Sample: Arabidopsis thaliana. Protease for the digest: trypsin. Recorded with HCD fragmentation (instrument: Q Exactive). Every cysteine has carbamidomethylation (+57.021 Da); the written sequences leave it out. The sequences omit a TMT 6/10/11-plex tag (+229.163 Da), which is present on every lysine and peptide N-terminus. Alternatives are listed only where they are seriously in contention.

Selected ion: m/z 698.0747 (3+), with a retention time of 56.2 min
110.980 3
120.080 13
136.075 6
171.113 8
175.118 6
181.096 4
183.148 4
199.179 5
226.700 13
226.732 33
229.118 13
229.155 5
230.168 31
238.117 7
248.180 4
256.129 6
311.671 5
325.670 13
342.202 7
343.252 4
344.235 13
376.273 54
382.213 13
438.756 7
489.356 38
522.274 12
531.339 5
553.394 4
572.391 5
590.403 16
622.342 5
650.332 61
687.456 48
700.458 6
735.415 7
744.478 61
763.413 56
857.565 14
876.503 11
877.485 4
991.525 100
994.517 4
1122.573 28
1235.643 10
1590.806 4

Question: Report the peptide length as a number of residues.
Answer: Its length is 14 residues.

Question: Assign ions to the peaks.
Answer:
y1 376.273
y2 489.356
y3 590.403
y4 687.456
y4²⁺ 344.235
y5 744.478
y6 857.565
b2 522.274
b3 650.332
b4 763.413
b5 876.503
b6 991.525
b7 1122.573
b8 1235.643
y3-H2O 572.391
a3 622.342
a4 735.415
int(IG) 171.113
int(ID) 229.118
int(GPT-H2O) 238.117
int(GPT) 256.129
int(IID) 342.202
imm(Y) 136.075
cleaved tag 230.168

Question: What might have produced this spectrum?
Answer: EYQIIDMLIGPTLK
Assignment confidence: near certain, 99%
Close rivals: none close

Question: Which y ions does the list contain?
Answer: y1, y2, y3, y4, y5 and y6.

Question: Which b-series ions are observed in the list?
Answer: b2, b3, b4, b5, b6, b7 and b8.

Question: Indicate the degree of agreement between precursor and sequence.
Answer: A theoretical m/z of 698.0758 puts the error at -1.6 ppm.